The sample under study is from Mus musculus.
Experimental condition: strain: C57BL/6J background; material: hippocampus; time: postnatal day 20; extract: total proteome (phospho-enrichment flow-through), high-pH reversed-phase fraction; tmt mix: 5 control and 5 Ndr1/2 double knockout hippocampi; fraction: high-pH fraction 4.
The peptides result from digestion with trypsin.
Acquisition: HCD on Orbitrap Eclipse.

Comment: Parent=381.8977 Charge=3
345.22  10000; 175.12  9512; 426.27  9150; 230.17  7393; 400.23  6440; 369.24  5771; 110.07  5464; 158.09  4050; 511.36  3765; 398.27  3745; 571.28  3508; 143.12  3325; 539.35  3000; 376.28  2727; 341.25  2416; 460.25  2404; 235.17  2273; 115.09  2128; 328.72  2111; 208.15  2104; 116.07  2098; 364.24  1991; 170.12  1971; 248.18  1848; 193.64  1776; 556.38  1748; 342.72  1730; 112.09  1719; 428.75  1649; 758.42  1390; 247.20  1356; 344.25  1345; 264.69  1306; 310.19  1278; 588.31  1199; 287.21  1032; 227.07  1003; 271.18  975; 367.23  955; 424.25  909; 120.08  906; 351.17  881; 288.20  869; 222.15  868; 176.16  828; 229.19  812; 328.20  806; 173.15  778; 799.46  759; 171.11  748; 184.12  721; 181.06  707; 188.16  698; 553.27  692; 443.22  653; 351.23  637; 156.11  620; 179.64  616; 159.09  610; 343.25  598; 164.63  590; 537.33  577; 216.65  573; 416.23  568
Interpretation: [TMT6plex]-RGLQDGLR
Confidence in the match: 0.99
PTMs: a TMT 6/10/11-plex tag on the N-terminus
Chemical formula: C45[13C]4H87N16[15N]O14
Theoretical neutral mass: 1142.6723 Da
Matched intensity: 55%
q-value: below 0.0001
Protein: Guanine nucleotide-binding protein-like 1 (Gnl1, P36916)
Taxon: Mus musculus
Neutral mass: 1142.671 Da
Interpreted peaks:
175.12: y1
288.20: y2
345.22: y3
460.25: y4
588.31: y5
758.42: y7
193.64: b1²⁺
222.15: b2²⁺
556.38: b3
342.72: b4²⁺
799.46: b5
400.23: b5²⁺
428.75: b6²⁺
158.09: y1-NH3
271.18: y2-NH3
328.20: y3-NH3
443.22: y4-NH3
571.28: y5-NH3
426.27: b2-NH3
539.35: b3-NH3
143.12: GL-CO internal
171.11: GL internal
112.09: Imm-R-NH3
230.17: intact tag